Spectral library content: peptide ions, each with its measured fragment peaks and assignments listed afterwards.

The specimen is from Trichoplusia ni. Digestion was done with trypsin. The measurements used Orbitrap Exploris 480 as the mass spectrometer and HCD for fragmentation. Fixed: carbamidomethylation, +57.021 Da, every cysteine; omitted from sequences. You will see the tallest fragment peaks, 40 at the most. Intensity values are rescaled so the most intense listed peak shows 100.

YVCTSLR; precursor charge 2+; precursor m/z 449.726
129.103 | 1,
133.044 | 8 (imm. C(cam)),
136.077 | 94 (imm. Y),
143.119 | 2,
147.045 | 1,
158.093 | 2 (y1-NH3),
171.077 | 1,
175.120 | 9 (y1),
190.124 | 2,
201.125 | 2 (internal SL),
235.145 | 57 (a2),
260.108 | 1 (internal VC),
262.087 | 2 (internal CT),
263.140 | 5 (b2),
271.178 | 2 (y2-NH3),
288.205 | 2 (y2),
318.662 | 2 (y5^2),
331.109 | 3 (internal CTS-H2O),
349.119 | 2 (internal CTS),
358.210 | 2 (y3-NH3),
368.197 | 1 (y6^2),
375.209 | 1,
375.237 | 6 (y3),
444.193 | 2,
459.259 | 1 (y4-NH3),
476.285 | 17 (y4),
527.296 | 2,
545.305 | 1,
592.289 | 1,
618.306 | 3 (y5-H2O),
619.290 | 5 (y5-NH3),
636.317 | 100 (y5),
735.386 | 21 (y6)
Estimated probability: 0.99

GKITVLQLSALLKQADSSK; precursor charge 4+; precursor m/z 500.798
129.103 | 100 (y1-H2O),
147.114 | 25 (y1),
159.077 | 15 (internal SA),
173.130 | 29 (internal TV-CO),
183.114 | 15 (internal TV-H2O),
186.125 | 36 (b2),
197.130 | 17,
199.183 | 13,
201.125 | 19 (internal TV),
242.152 | 16 (internal LQ),
254.151 | 19 (internal LSA-H2O),
272.163 | 30 (internal LSA),
321.180 | 49 (y3),
351.204 | 15,
382.204 | 18 (y7^2),
383.194 | 14,
400.258 | 15 (b4),
436.209 | 14 (y4),
464.290 | 14,
471.334 | 16,
481.317 | 40 (b5-H2O),
495.289 | 35 (y9^2),
496.284 | 14,
507.244 | 26 (y5),
530.809 | 18 (y10^2),
531.308 | 29,
574.321 | 75 (y11^2),
612.413 | 35 (b6),
617.290 | 13 (y6-H2O),
618.280 | 17 (y6-NH3),
630.867 | 65 (y12^2),
635.303 | 56 (y6),
686.383 | 69 (y13-NH3^2),
694.901 | 14 (y13^2),
695.393 | 14,
740.473 | 19 (b7),
763.400 | 86 (y7),
876.483 | 54 (y8),
989.569 | 17 (y9),
1147.649 | 15 (y11)
Estimated probability: 0.99

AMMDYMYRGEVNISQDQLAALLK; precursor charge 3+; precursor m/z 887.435
120.082 | 22,
127.087 | 100,
129.103 | 15 (y1-H2O),
130.087 | 13 (y1-NH3),
136.077 | 33 (imm. Y),
147.114 | 29 (y1),
175.091 | 100 (a2),
200.141 | 18,
203.086 | 68 (b2),
247.077 | 16 (internal MD),
260.199 | 29 (y2),
373.283 | 27 (y3),
378.118 | 14 (internal MMD),
444.319 | 20 (y4),
515.358 | 31 (y5),
551.261 | 15,
628.445 | 16 (y6),
756.505 | 14 (y7),
779.374 | 30,
850.396 | 14,
871.529 | 34 (y8),
878.436 | 34,
991.529 | 14,
992.534 | 14,
999.595 | 25 (y9),
1008.549 | 17,
1013.461 | 14,
1025.052 | 12 (y18^2),
1046.420 | 12,
1086.625 | 72 (y10),
1106.584 | 14 (y19^2),
1128.491 | 14,
1145.493 | 14,
1164.101 | 16 (y20^2),
1164.602 | 26 (y20^2 isotope),
1229.619 | 18 (y21^2),
1248.490 | 23 (b10),
1259.530 | 18,
1347.575 | 14 (b11),
1461.605 | 38 (b12)
Estimated probability: 0.99

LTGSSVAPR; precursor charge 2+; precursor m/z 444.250
125.108 | 5,
129.103 | 5,
130.087 | 3,
136.077 | 3,
142.124 | 17,
147.114 | 5,
152.108 | 7,
159.078 | 3 (internal TG),
169.135 | 8,
175.120 | 8 (y1),
185.130 | 3,
187.145 | 35 (a2),
197.130 | 6 (b2-H2O),
199.109 | 3,
214.084 | 2,
215.140 | 16 (b2),
227.105 | 3,
246.110 | 2 (internal TGS),
254.152 | 5 (b3-H2O),
255.147 | 14 (y2-NH3),
256.132 | 2,
272.174 | 7 (y2),
326.185 | 4 (y3-NH3),
343.211 | 13 (y3),
370.690 | 2,
385.707 | 3,
394.713 | 22,
435.754 | 3,
442.279 | 9 (y4),
529.313 | 19 (y5),
562.325 | 5,
616.346 | 15 (y6),
655.358 | 5 (y7-H2O),
673.367 | 100 (y7),
691.366 | 8,
730.395 | 3,
756.404 | 8 (y8-H2O),
774.416 | 42 (y8),
784.399 | 9,
788.423 | 4
Estimated probability: 0.99

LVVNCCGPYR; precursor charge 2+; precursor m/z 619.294
129.103 | 6,
132.078 | 2,
133.044 | 3 (imm. C(cam)),
169.098 | 2,
171.150 | 5 (internal VV-CO),
175.120 | 10 (y1),
185.166 | 78 (a2),
186.125 | 1 (internal VN-CO),
197.093 | 2,
199.145 | 2 (internal VV),
213.161 | 55 (b2),
214.120 | 6 (internal VN),
275.082 | 2 (internal NC),
312.230 | 3 (b3),
374.151 | 3 (internal VNC),
406.665 | 5 (y6^2),
418.211 | 3 (y3-NH3),
426.273 | 2 (b4),
435.237 | 6 (y3),
463.686 | 4 (y7^2),
475.234 | 3 (y4-NH3),
492.259 | 18 (y4),
562.304 | 2,
635.264 | 2 (y5-NH3),
652.291 | 23 (y5),
795.297 | 2 (y6-NH3),
812.323 | 32 (y6),
822.311 | 3,
832.451 | 1,
835.358 | 2,
909.341 | 11 (y7-NH3),
926.366 | 78 (y7),
937.334 | 9,
994.509 | 2,
995.512 | 5,
1008.408 | 8 (y8-NH3),
1022.429 | 2,
1025.435 | 100 (y8),
1036.401 | 6,
1124.504 | 9 (y9)
Estimated probability: 0.99